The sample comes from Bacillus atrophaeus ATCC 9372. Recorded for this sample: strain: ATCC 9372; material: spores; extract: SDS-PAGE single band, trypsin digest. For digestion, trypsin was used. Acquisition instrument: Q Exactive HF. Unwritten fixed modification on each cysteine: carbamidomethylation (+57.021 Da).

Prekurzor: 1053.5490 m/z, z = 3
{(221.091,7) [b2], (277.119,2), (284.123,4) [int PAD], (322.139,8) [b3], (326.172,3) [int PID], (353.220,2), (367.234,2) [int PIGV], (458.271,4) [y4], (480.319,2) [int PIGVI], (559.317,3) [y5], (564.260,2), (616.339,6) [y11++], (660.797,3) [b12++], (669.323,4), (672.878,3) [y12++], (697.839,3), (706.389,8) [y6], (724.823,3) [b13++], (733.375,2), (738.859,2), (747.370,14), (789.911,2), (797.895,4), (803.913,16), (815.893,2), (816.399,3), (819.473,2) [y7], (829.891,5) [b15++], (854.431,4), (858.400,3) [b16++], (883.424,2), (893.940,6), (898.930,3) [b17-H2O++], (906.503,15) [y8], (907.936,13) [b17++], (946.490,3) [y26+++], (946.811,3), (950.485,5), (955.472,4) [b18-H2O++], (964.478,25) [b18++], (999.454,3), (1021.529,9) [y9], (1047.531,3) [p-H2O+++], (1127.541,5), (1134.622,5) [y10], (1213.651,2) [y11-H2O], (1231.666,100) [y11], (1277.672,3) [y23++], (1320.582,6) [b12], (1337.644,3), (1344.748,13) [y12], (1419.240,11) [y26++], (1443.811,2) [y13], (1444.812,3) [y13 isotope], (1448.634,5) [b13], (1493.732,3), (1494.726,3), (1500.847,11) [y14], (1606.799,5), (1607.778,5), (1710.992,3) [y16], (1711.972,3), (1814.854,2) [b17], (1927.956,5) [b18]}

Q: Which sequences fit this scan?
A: GYTPADSNKRDDQPIGVIPIDSIFTPVSR
Chance of being right: 90%
Other possibilities: none close